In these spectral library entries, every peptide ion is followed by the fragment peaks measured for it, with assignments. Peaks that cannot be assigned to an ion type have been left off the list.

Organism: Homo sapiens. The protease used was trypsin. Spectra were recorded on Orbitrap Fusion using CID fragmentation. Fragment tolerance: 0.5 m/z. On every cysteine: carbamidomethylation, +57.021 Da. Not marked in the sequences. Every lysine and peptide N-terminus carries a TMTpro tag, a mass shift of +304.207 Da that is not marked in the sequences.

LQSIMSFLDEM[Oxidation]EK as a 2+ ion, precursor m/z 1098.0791
418.3 = 25 <b1>
451.3 = 39 <y1>
546.4 = 26 <b2>
633.4 = 25 <b3>
746.5 = 34 <b4>
856.4 = 46 <y4>
877.4 = 47 <b5>
964.6 = 37 <b6>
971.4 = 38 <y5>
1083.7 = 32 <a7>
1084.6 = 51 <y6>
1085.7 = 21 <y6 M+1>
1111.4 = 63 <b7>
1224.7 = 50 <b8>
1318.6 = 48 <y8>
1339.8 = 100 <b9>
1340.8 = 32 <b9 M+1>
1449.6 = 38 <y9>
1468.8 = 27 <b10>
1744.9 = 24 <b12>
1777.9 = 18 <y12>
Conf.: high, 99%

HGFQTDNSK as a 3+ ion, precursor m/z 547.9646
387.9 = 46 <b4(2+)>
429.5 = 24 <b5-18(2+)>
434.8 = 5 <y5(2+)>
438.4 = 13 <b5(2+)>
442.3 = 12 <b1>
451.4 = 27 <y1>
452.3 = 4 <y1 M+1>
487.0 = 9 <b6-18(2+)>
496.0 = 77 <b6(2+)>
499.4 = 6 <b2>
538.5 = 29 <y2>
542.3 = 100 <p-18(3+)>
587.3 = 9 <b8-18(2+)>
596.3 = 15 <b8(2+)>
600.9 = 3 <y8(2+)>
635.4 = 4 <y3-17>
646.5 = 17 <b3>
647.4 = 6 <b3 M+1>
652.5 = 27 <y3>
653.5 = 9 <y3 M+1>
767.5 = 13 <y4>
768.6 = 5 <y4 M+1>
774.5 = 9 <b4>
775.6 = 3 <b4 M+1>
868.6 = 13 <y5>
869.6 = 5 <y5 M+1>
Conf.: high, 99%